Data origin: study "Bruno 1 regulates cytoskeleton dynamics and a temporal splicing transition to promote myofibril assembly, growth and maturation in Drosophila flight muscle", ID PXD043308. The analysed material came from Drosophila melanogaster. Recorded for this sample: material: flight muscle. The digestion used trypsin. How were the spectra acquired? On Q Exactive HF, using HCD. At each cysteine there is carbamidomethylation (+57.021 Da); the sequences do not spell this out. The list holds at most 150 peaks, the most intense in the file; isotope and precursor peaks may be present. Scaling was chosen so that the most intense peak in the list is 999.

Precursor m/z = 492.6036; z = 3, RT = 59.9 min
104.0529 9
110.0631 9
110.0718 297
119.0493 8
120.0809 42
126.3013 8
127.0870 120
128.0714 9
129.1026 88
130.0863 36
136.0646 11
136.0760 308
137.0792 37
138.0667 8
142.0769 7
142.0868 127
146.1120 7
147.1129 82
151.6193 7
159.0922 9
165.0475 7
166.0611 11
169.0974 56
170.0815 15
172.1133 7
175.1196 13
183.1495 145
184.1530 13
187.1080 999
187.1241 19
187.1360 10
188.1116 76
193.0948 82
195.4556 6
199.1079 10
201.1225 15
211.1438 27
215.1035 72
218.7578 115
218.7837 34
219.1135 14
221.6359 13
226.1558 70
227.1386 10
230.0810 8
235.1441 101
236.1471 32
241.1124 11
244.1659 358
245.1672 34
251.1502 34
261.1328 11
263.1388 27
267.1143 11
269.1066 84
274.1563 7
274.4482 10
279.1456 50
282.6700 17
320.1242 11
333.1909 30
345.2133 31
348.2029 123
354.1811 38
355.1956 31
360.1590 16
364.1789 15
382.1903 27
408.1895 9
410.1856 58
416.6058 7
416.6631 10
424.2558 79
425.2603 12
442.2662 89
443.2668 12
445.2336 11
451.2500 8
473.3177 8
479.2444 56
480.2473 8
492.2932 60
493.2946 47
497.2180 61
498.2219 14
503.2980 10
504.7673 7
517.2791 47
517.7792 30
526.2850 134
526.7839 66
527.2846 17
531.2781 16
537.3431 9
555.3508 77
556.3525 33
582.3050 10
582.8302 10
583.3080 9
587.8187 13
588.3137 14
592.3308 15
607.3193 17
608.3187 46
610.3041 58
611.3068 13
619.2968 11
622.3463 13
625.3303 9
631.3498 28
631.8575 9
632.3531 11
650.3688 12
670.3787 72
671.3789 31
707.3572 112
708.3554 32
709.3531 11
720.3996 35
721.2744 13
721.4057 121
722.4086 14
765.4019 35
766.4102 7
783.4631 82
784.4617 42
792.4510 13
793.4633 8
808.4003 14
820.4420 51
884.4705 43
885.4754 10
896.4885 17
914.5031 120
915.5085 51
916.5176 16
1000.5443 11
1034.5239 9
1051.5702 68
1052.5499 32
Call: DVPIHMIDLPTPK [99%]
Modifications: none; Calculated mass: 1474.7854 Da; Share of listed intensity explained: 63%; Bonds covered: 11 of 12; Source protein: PDZ and LIM domain protein Zasp (Zasp52, A1ZA47); Residues: 1013-1025; Taxon: Drosophila melanogaster; Observed mass: 1474.789 Da
Assignments: 104.05 (immonium M); 110.07 (immonium H); 129.10 (y1-H2O); 130.09 (y1-NH3); 147.11 (y1); 183.15 (internal-PI-CO); 184.15 (internal-PI-CO 13C); 187.11 (a2); 188.11 (a2 13C); 199.11 (internal-PT); 211.14 (internal-PI); 215.10 (b2); 221.64 (y4(2+)); 226.16 (y2-H2O); 227.14 (y2-NH3); 241.11 (internal-HM-CO); 244.17 (y2); 245.17 (y2 13C); 251.15 (internal-IH); 269.11 (internal-HM); 345.21 (y3); 348.20 (internal-PIH); 360.16 (internal-MID); 382.19 (internal-IHM); 424.26 (y4-H2O); 425.26 (y4-H2O 13C); 442.27 (y4); 443.27 (y4 13C); 479.24 (internal-PIHM); 480.25 (internal-PIHM 13C); 497.22 (internal-HMID); 498.22 (internal-HMID 13C); 517.28 (y9-H2O(2+)); 517.78 (y9-H2O(2+) 13C); 526.29 (y9(2+)); 526.78 (y9(2+) 13C); 527.28 (y9(2+) 13C2); 537.34 (y5-H2O); 555.35 (y5); 556.35 (y5 13C); 582.83 (y10(2+)); 592.33 (internal-PIHMI); 622.35 (y11-H2O(2+)); 631.35 (y11(2+)); 670.38 (y6); 671.38 (y6 13C); 707.36 (internal-PIHMID); 708.36 (internal-PIHMID 13C); 709.35 (internal-PIHMID 13C2); 783.46 (y7); 784.46 (y7 13C); 896.49 (y8-H2O); 914.50 (y8); 915.51 (y8 13C); 916.52 (y8 13C2); 1051.57 (y9)